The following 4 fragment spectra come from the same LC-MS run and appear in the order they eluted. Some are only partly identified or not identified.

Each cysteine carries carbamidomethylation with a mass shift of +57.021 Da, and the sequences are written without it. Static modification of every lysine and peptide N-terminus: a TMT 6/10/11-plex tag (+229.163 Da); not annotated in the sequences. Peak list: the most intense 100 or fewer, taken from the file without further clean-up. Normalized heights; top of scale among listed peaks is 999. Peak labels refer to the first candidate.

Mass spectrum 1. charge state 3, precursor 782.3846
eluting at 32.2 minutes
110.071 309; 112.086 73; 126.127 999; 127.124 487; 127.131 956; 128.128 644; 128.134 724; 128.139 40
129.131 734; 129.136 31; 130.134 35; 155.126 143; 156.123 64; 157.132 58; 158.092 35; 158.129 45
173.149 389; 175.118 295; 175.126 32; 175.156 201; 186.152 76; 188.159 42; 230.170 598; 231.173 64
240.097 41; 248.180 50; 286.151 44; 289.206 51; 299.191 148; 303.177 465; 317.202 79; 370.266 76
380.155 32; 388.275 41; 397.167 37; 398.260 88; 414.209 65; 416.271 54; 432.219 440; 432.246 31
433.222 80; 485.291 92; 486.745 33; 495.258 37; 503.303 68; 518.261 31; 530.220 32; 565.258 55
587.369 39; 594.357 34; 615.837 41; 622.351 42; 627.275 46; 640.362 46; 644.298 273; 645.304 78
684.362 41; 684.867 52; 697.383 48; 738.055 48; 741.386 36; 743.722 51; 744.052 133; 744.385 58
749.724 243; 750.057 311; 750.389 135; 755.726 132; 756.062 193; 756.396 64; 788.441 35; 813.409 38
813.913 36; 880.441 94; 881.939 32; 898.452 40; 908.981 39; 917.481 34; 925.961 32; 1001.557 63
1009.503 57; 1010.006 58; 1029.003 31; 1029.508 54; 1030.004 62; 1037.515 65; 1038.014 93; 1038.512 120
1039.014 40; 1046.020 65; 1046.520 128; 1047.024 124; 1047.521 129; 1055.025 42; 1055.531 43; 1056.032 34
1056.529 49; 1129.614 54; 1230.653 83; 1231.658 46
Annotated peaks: y(1) at 175.118, y(2) at 303.177, y(3) at 432.219, y(5) at 644.298, y(6) at 1001.557, y(7) at 1129.614, y(8) at 1230.653, y(8)(2+) at 615.837, y(9)(2+) at 684.362, y(10)(2+) at 741.386, b(1) at 317.202, b(2) at 416.271, b(3) at 503.303, b(4) at 640.362, b(5) at 697.383, y(1)-NH3 at 158.092, y(2)-NH3 at 286.151, y(3)-H2O at 414.209, y(4)-NH3 at 530.220, y(5)-NH3 at 627.275, b(2)-H2O at 398.260, b(3)-H2O at 485.291, b(4)-H2O at 622.351, b(7)-H3PO4 at 880.441, a(1) at 289.206, a(2) at 388.275, parent-H3PO4(3+) at 749.724, internal TQK at 587.369, H immonium at 110.071, R-NH3 immonium at 112.086, cleaved tag at 230.170, tag reporter at 126.127, tag reporter at 127.124, tag reporter at 127.131, tag reporter at 128.128, tag reporter at 128.134, tag reporter at 128.139, tag reporter at 129.131, tag reporter at 129.136, tag reporter at 130.134, cleaved tag+i at 231.173, y(3)+i at 433.222, y(5)+i at 645.304, y(9)(2+)+i at 684.867, parent-H3PO4(3+)+i at 750.057, parent-H3PO4(3+)+2i at 750.389, y(8)+i at 1231.658
Interpretation: SVSHGS[Phospho]NHTQKPDEQR (85%); or SVS[Phospho]HGSNHTQKPDEQR (10%)
The site of the modification is ambiguous.

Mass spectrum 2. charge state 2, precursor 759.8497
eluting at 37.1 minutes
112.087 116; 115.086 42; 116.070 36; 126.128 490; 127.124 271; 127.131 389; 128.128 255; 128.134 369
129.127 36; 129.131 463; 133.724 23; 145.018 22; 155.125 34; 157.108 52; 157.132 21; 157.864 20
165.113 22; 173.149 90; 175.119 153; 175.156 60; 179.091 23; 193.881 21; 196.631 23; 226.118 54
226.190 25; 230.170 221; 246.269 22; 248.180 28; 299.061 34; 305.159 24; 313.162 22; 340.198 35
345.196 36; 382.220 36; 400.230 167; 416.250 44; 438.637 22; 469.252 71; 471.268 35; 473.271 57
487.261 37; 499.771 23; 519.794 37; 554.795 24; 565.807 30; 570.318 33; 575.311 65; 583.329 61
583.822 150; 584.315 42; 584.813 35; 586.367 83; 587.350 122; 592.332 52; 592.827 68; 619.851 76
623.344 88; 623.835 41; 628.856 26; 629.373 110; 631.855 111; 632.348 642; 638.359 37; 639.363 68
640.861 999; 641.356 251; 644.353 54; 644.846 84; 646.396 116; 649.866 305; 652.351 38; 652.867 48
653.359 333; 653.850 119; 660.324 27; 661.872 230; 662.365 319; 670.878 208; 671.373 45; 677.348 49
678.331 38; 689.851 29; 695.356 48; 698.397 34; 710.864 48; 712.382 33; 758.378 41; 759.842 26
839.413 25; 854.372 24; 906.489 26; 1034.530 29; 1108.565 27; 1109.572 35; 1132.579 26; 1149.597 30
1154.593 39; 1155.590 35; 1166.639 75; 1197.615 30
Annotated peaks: y(1) at 175.119, y(3) at 400.230, b(1) at 416.250, b(2) at 473.271, b(3) at 629.373, y(1)-H2O at 157.108, y(3)-H2O at 382.220, y(4)-H3PO4 at 469.252, b(4)-H3PO4 at 698.397, parent-H3PO4(2+) at 710.864, R-NH3 immonium at 112.087, cleaved tag at 230.170, tag reporter at 126.128, tag reporter at 127.124, tag reporter at 127.131, tag reporter at 128.128, tag reporter at 128.134, tag reporter at 129.127, tag reporter at 129.131
Interpretation: WGRS[Phospho]RS[Phospho]PQR (90%)
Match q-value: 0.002

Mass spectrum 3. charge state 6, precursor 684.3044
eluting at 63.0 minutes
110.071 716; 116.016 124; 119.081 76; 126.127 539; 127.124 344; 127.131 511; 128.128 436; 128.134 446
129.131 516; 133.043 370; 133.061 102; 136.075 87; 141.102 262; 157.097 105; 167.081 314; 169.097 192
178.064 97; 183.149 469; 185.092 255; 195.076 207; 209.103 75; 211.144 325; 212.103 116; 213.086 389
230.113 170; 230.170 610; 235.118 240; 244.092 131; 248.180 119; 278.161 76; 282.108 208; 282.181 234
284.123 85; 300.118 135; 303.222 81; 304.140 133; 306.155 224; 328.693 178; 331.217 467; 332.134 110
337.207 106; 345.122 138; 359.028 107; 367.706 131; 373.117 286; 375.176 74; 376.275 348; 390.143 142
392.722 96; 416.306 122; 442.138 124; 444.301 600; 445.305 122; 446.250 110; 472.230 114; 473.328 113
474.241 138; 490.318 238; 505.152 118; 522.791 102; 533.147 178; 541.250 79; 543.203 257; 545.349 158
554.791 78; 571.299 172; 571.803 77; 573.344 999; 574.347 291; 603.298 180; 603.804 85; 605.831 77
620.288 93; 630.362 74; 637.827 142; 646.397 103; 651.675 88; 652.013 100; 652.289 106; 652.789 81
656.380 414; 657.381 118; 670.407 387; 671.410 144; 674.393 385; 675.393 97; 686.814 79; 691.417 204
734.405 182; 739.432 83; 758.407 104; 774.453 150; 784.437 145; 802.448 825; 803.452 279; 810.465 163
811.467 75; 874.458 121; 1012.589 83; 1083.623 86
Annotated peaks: y(1) at 376.275, y(2) at 490.318, y(4) at 734.405, y(4)(2+) at 367.706, b(1) at 331.217, b(2) at 444.301, b(3) at 573.344, b(4) at 674.393, b(5) at 802.448, b(7) at 1012.589, b(8) at 1083.623, y(4)-CH4SO at 670.407, y(6)-H3PO4 at 874.458, y(8)-H3PO4(2+) at 554.791, y(10)-H3PO4(2+) at 686.814, b(4)-H2O at 656.380, b(5)-H2O at 784.437, a(1) at 303.222, a(2) at 416.306, a(3) at 545.349, a(4) at 646.397, a(5) at 774.453, internal PSD-H2O at 282.108, internal PLA at 282.181, internal APD at 284.123, internal PSD at 300.118, internal PAH at 306.155, internal CPS at 345.122, internal PDC at 373.117, internal PAPAH at 474.241, internal CCPS at 505.152, internal PDCC at 533.147, internal PSDQD at 543.203, internal PAPAHP at 571.299, H immonium at 110.071, C(cam) immonium at 133.043, cleaved tag at 230.170, tag reporter at 126.127, tag reporter at 127.124, tag reporter at 127.131, tag reporter at 128.128, tag reporter at 128.134, tag reporter at 129.131, b(2)+i at 445.305, b(3)+i at 574.347, b(4)-H2O+i at 657.381, y(4)-CH4SO+i at 671.410, b(4)+i at 675.393, b(5)+i at 803.452
Interpretation: TLETQPLAPDCCPSDQDPAPAHPS[Phospho]PHAS[Phospho]PM[Oxidation]NK (90%)

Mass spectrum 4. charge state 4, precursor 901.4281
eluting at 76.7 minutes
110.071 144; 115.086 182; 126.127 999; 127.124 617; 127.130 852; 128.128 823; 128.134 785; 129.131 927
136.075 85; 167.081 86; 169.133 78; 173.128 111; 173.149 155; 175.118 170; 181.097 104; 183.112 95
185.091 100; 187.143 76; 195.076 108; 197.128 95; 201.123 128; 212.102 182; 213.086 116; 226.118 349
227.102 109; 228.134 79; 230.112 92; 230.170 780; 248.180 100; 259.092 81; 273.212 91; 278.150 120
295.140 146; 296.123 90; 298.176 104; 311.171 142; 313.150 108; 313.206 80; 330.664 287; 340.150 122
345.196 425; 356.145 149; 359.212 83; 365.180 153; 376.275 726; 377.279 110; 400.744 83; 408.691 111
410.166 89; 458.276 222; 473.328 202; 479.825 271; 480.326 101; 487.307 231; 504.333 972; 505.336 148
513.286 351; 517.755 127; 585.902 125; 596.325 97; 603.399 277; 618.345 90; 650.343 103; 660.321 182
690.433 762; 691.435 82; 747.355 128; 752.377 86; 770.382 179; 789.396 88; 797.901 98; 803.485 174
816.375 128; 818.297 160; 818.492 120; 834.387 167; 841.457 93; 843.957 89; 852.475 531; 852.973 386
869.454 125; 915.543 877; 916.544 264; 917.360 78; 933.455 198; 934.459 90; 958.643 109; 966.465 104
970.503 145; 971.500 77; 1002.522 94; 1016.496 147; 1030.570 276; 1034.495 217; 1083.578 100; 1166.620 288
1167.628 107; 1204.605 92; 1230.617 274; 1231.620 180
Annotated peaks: y(1) at 376.275, y(2) at 504.333, y(3) at 603.399, y(4) at 690.433, y(5) at 818.492, y(6) at 915.543, y(6)(2+) at 458.276, y(7) at 1030.570, b(1) at 345.196, b(3) at 513.286, b(4) at 660.321, b(5) at 747.355, b(6) at 834.387, b(7) at 933.455, b(8) at 1034.495, y(2)-NH3 at 487.307, y(5)-H2O(2+) at 400.744, b(4)-CH4SO at 596.325, b(6)-CH4SO at 770.382, b(6)-H2O at 816.375, b(7)-CH4SO at 869.454, b(8)-CH4SO at 970.503, b(8)-H2O at 1016.496, b(10)-H3PO4 at 1230.617, internal VT-CO at 173.128, internal VT-H2O at 183.112, internal DP-CO at 185.091, internal VT at 201.123, internal QT-H2O at 212.102, internal DP at 213.086, internal PQ at 226.118, internal PE at 227.102, internal VQ at 228.134, internal QT at 230.112, internal EE at 259.092, internal PQS-H2O at 295.140, internal PQS at 313.150, internal PEE at 356.145, cleaved tag at 230.170, tag reporter at 126.127, tag reporter at 127.124, tag reporter at 127.130, tag reporter at 128.128, tag reporter at 128.134, tag reporter at 129.131, y(1)+i at 377.279, y(2)+i at 505.336, y(4)+i at 691.435, y(6)+i at 916.544, b(7)+i at 934.459, b(8)-CH4SO+i at 971.500, b(10)-H3PO4+i at 1231.620
Interpretation: DPAM[Oxidation]SSVTLT[Phospho]PPTS[Phospho]PEEVQTVDPQSVQK (70%); or DPAM[Oxidation]SSVTLT[Phospho]PPT[Phospho]SPEEVQTVDPQSVQK (10%); or DPAM[Oxidation]SSVTLT[Phospho]PPTSPEEVQT[Phospho]VDPQSVQK (10%); or DPAM[Oxidation]SSVTLTPPT[Phospho]S[Phospho]PEEVQTVDPQSVQK (5%)
The site of the modification is ambiguous.

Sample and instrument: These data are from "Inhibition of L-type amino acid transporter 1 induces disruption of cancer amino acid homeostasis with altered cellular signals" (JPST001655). The sample under study is from Homo sapiens. The sample: material: biliary tract cancer cells; strain: KKU-100; time: 15 min; extract: Fe(III)-IMAC phosphopeptide enrichment. Protease used: trypsin. Measured on Q Exactive.